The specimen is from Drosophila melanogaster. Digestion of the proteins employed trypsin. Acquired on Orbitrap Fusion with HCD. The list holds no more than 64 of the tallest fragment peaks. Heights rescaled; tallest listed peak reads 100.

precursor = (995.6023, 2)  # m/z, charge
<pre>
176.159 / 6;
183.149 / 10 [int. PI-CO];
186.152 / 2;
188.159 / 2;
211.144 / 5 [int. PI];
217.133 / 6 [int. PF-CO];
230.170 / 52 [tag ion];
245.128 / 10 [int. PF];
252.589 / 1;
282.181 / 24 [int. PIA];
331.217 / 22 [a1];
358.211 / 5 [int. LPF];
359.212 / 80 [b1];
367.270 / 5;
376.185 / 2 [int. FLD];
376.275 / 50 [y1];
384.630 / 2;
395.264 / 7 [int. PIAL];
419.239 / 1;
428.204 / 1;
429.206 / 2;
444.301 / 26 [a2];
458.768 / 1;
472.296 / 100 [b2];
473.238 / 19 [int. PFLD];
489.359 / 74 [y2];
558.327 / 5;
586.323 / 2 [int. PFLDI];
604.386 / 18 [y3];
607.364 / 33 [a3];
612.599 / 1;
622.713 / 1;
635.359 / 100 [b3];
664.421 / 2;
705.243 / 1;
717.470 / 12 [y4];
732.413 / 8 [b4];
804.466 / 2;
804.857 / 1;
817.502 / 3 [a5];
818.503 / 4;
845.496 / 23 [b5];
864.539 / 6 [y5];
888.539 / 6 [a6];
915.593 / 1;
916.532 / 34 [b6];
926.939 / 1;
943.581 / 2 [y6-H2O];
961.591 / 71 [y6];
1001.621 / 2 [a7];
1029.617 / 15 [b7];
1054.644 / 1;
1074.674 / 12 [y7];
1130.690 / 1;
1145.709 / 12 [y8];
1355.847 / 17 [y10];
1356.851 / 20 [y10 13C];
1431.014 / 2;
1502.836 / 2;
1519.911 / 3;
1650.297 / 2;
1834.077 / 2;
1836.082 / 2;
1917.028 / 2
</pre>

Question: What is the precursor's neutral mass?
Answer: Subtract 1.00728 from the m/z and multiply the result by 2: 1989.190 Da.

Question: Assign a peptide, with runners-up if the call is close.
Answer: (+229.16)-ELYPIALPFLDIK(+229.16)
Est. probability: 99%

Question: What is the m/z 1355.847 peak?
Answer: m/z 1355.847 corresponds to y10, i.e. the last 10 residues (PIALPFLDIK), charge 1+.

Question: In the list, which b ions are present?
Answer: b1, b2, b3, b4, b5, b6 and b7.